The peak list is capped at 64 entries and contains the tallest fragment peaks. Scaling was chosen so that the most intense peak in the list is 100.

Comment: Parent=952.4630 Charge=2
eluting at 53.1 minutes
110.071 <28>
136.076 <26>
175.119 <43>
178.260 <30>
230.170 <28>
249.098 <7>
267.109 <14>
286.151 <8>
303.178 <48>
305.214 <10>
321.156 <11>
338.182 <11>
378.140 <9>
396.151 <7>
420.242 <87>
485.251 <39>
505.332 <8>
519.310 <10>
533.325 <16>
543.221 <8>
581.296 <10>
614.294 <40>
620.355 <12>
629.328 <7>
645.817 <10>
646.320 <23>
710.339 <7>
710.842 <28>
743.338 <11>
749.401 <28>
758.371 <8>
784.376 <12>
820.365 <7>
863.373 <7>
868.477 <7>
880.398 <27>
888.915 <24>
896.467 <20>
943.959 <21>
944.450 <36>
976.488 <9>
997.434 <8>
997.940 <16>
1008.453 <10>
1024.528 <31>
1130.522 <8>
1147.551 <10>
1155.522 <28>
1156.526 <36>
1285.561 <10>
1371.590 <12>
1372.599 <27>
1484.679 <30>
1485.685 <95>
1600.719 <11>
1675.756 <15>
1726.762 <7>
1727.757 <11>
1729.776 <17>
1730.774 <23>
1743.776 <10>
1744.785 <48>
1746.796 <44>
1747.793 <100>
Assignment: (+304.21)-DISEFQHEEFYR (confidence 0.99)
Mods: a TMTpro tag on the N-terminus
Formula: C80[13C]7H123N19[15N]2O27
Monoisotopic mass: 1902.9073 Da
Share of listed intensity explained: 46%
Taxon: Mus musculus
Assigned peaks:
| m/z | ion |
|---|---|
| 175.12 | y(1) |
| 338.18 | y(2) |
| 485.25 | y(3) |
| 614.29 | y(4) |
| 743.34 | y(5) |
| 880.40 | y(6) |
| 1008.45 | y(7) |
| 1155.52 | y(8) |
| 1371.59 | y(10) |
| 1484.68 | y(11) |
| 420.24 | b(1) |
| 533.33 | b(2) |
| 620.36 | b(3) |
| 749.40 | b(4) |
| 896.47 | b(5) |
| 1024.53 | b(6) |
| 581.30 | b(7)++ |
| 645.82 | b(8)++ |
| 710.34 | b(9)++ |
| 321.16 | y(2)-NH3 |
| 863.37 | y(6)-NH3 |
| 505.33 | a(2) |
| 868.48 | a(5) |
| 249.10 | HE-H2O internal |
| 267.11 | HE internal |
| 378.14 | HEE-H2O internal |
| 396.15 | HEE internal |
| 543.22 | HEEF internal |
| 110.07 | H immonium |
| 136.08 | Y immonium |
| 305.21 | cleaved tag |
| 1156.53 | y(8) 13C |

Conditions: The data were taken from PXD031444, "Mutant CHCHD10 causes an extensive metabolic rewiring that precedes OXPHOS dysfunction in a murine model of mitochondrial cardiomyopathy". The specimen is from Mus musculus. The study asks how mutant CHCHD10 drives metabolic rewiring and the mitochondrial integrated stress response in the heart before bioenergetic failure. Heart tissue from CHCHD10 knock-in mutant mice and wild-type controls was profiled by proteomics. Sample details: material: heart. The digestion used trypsin. The measurements used Orbitrap Fusion Lumos as the mass spectrometer and HCD for fragmentation.